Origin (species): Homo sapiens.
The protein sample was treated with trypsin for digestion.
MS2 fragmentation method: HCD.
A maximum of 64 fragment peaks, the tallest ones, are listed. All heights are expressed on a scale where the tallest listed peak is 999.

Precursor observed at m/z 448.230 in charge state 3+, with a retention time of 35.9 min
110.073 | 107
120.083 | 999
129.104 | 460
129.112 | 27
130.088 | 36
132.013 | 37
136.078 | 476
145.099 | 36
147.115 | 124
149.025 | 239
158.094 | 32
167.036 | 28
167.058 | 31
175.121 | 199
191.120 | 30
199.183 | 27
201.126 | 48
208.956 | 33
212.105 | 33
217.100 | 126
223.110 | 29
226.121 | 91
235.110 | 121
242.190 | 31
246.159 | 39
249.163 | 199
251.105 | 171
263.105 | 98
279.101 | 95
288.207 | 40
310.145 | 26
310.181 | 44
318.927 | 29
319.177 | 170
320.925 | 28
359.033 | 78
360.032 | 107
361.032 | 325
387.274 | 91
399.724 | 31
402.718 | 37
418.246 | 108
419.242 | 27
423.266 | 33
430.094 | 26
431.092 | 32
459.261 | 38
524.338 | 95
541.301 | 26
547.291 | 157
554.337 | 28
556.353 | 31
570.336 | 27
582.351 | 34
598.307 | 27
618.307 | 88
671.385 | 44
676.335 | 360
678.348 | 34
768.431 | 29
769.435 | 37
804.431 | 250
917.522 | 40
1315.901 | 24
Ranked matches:
  FDYLKEEVGSR, almost certain
Modified residues: none
Calculated mass: 1341.6565 Da
Bonds covered: 9 of 10
Taxon: Homo sapiens
Precursor neutral mass: 1341.668 Da
Order taken from the database: G9-S10
Matched peaks: 120.083 is imm. F | 136.078 is imm. Y | 158.094 is y1-NH3+ | 175.121 is y1+ | 235.110 is a2+ | 242.190 is internal LK | 251.105 is internal DY-CO | 263.105 is b2+ | 279.101 is internal DY | 319.177 is y3+ | 402.718 is y7++ | 418.246 is y4+ | 459.261 is y8++ | 547.291 is y5+ | 598.307 is y10++ | 676.335 is y6+ | 804.431 is y7+ | 917.522 is y8+